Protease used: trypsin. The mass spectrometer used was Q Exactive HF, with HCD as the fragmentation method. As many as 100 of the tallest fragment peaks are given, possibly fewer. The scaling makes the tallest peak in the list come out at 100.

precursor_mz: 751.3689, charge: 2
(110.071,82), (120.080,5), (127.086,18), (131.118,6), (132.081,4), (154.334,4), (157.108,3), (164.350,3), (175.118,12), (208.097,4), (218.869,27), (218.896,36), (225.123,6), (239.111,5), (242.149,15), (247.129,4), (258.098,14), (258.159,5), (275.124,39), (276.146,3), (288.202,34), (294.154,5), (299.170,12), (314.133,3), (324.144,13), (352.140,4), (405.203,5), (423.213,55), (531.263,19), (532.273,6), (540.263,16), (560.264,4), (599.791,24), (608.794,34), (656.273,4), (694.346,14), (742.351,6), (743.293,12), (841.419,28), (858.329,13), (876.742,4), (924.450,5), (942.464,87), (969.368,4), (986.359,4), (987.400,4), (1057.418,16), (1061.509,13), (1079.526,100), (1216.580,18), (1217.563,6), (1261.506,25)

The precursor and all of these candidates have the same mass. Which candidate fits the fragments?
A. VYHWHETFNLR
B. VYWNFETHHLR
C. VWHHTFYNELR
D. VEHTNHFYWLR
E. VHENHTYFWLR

Choice C, VWHHTFYNELR.

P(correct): 99%
Peak assignments: 110.071 [imm(H)] | 120.080 [imm(F)] | 157.108 [y1-H2O+] | 175.118 [y1+] | 239.111 [internal HT] | 247.129 [internal HH-CO] | 258.159 [a2+] | 275.124 [internal HH] | 288.202 [y2+] | 324.144 [internal WH] | 405.203 [b3-H2O+] | 423.213 [b3+] | 531.263 [y8-H2O++] | 532.273 [a4+] | 540.263 [y8++] | 560.264 [b4+] | 599.791 [y9-H2O++] | 608.794 [y9++] | 694.346 [y5+] | 742.351 [precursor-H2O++] | 841.419 [y6+] | 924.450 [y7-H2O+] | 942.464 [y7+] | 1061.509 [y8-H2O+] | 1079.526 [y8+] | 1216.580 [y9+]
Looks chimeric with: LQGFAQDSGC(cam)EYK/2 at m/z 751.83, with 242.149 [b2+] | 299.170 [b3+] | 656.273 [y5+] | 858.329 [y7+] | 1057.418 [y9+] | 1261.506 [y11+]